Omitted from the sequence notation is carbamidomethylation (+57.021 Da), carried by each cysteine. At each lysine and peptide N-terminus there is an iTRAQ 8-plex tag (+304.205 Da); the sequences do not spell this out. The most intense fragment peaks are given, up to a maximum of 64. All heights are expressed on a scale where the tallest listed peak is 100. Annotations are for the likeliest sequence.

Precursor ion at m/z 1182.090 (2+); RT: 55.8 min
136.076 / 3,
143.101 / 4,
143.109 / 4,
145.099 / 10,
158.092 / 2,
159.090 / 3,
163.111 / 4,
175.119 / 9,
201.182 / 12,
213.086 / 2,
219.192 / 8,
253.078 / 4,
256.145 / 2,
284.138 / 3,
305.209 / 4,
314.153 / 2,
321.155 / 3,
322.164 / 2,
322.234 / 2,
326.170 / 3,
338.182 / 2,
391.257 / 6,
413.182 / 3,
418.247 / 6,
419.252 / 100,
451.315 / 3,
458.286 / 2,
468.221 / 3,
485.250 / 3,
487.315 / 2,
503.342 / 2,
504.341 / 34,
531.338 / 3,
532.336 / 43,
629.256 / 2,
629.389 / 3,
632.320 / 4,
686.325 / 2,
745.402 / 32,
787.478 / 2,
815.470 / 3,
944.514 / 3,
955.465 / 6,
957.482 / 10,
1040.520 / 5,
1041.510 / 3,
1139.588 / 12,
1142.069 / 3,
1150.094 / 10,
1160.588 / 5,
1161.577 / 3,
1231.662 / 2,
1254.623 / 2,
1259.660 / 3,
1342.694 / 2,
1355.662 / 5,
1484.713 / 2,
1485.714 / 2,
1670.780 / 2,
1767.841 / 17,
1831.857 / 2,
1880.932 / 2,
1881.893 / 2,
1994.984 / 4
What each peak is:
mz,ion
175.119,y1
338.182,y2
485.250,y3
632.320,y4
745.402,y5
957.482,y7
419.252,b1
532.336,b2
629.389,b3
815.470,b4
944.514,b5
1160.588,b7
1259.660,b8
158.092,y1-NH3
321.155,y2-NH3
468.221,y3-NH3
1040.520,y8-CH4SO
1139.588,y9-CH4SO
1254.623,y10-CH4SO
1355.662,y11-CH4SO
1484.713,y12-CH4SO
1670.780,y13-CH4SO
1767.841,y14-CH4SO
1880.932,y15-CH4SO
1342.694,b9-CH4SO
391.257,a1
504.341,a2
787.478,a4
1231.662,a8
1150.094,p-CH4SO 2+
213.086,int PD
256.145,int PW-CO
284.138,int PW
326.170,int PDL
413.182,int PWE
629.256,int PWETD
136.076,imm. Y
159.090,imm. W
1485.714,y12-CH4SO M+1
ID: NLPWETDVM(ox)PDLFFYR (near certain)
Theoretical neutral mass: 2362.1611 Da | Matched intensity: 78% | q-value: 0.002 | Measured neutral mass: 2362.165 Da | Stretches of unproven order: T6-D7, P10-D11

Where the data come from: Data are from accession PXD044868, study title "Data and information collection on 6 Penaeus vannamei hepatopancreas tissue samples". Taxonomy: Penaeus vannamei. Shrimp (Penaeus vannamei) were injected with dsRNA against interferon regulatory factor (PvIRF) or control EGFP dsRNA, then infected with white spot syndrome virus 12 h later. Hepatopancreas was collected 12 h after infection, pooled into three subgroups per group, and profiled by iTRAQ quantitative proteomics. Sample details: material: hepatopancreas; treatment: white spot syndrome virus infection; time: 12 h post infection. Protein cleavage by trypsin. Data acquired on Q Exactive HF.